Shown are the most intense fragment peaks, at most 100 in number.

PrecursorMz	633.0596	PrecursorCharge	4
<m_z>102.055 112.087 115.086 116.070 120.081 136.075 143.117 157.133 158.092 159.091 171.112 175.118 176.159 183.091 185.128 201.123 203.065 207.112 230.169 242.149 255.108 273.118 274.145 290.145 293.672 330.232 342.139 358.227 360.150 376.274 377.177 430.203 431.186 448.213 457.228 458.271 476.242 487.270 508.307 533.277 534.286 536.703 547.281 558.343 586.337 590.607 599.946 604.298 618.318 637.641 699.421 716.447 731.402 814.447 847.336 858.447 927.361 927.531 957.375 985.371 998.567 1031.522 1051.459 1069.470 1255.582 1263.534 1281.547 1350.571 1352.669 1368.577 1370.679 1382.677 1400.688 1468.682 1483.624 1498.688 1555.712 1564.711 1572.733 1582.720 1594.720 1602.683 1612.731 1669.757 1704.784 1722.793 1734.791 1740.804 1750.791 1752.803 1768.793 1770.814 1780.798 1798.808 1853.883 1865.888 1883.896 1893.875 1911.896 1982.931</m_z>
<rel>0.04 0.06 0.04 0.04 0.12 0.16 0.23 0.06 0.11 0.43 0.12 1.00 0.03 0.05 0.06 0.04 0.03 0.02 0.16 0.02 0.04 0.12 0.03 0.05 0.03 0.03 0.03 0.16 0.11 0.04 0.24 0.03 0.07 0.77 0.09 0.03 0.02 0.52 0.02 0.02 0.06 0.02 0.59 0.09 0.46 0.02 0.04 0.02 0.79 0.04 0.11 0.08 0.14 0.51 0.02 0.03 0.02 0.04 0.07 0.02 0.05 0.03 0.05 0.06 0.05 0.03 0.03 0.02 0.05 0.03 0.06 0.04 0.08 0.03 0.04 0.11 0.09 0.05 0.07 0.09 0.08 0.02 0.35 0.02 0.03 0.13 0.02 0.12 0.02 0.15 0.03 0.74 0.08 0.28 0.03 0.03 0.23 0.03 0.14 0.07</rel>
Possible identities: {"[+229.1629]-QEVIDLAYSPDGGWLAVASDR plus a calcium ion in place of two protons (+37.947 Da), site not determined": 0.90}
Protein match: Actin-interacting protein 1 (NEMVEDRAFT_v1g164461, A7RZB4) | Residues: 490-510 | Protein's organism: Nematostella vectensis | Neutral mass: 2528.209 Da
Explained peaks:
102.06: Imm-E
112.09: Imm-R-NH3
136.08: Imm-Y
143.12: internal AV-CO
157.13: internal LA-CO
158.09: y1-NH3
159.09: Imm-W
171.11: internal AV
175.12: y1
185.13: internal LA
203.07: internal SD
230.17: intact tag
242.15: internal AVA
273.12: y2-NH3
274.15: y5++
290.15: y2
330.23: a1
358.23: b1
360.15: y3-NH3
377.18: y3
430.20: y4-H2O
431.19: y4-NH3
448.21: y4
457.23: internal EVID
487.27: b2
547.28: y5
558.34: a3
586.34: b3
618.32: y6
699.42: b4
731.40: y7
814.45: b5
927.53: b6
998.57: b7
1031.52: y10
1263.53: y12-H2O
1281.55: y12
1350.57: y13-H2O
1368.58: y13
1498.69: b11
1555.71: b12
1594.72: b13-H2O
1602.68: y15
1612.73: b13
1770.81: a14
1780.80: b14-H2O
1798.81: b14
1883.90: a15
1893.88: b15-H2O
1911.90: b15
1982.93: b16

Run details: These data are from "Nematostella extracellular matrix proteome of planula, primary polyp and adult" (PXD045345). Derived from Nematostella vectensis. Sample details: material: decellularized mesoglea (extracellular matrix). Enzymatic digestion was performed using trypsin. Instrument = Q Exactive.